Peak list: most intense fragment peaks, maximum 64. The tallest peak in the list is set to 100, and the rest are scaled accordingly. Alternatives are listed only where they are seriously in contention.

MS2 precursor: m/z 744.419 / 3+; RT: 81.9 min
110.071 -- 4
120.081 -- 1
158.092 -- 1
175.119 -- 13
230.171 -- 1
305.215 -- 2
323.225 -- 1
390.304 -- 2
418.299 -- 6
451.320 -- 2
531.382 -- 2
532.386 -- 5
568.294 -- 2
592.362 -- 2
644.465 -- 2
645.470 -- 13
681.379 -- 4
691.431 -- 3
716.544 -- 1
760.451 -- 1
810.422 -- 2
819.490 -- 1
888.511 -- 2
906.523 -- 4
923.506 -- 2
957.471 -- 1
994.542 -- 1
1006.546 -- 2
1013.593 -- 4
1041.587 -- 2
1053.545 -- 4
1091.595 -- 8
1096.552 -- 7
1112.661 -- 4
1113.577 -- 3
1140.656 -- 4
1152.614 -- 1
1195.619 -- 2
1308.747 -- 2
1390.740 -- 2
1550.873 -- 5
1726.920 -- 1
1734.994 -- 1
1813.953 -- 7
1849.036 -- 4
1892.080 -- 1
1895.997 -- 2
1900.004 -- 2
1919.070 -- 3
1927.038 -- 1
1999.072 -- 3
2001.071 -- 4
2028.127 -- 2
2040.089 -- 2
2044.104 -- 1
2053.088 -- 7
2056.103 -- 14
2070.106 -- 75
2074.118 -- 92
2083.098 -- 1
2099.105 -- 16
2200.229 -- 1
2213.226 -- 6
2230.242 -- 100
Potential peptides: unidentified

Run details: The sample is from Rattus norvegicus. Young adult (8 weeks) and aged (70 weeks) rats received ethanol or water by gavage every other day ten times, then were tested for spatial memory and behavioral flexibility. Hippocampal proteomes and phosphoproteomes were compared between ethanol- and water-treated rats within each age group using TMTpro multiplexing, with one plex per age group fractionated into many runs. Experimental condition: material: hippocampus; time: aged (70 weeks old at start); tmt mix: ethanol gavage and water gavage rats; fraction: 13. Digestion of the proteins employed trypsin. The mass spectrometer used for acquisition was Q Exactive HF.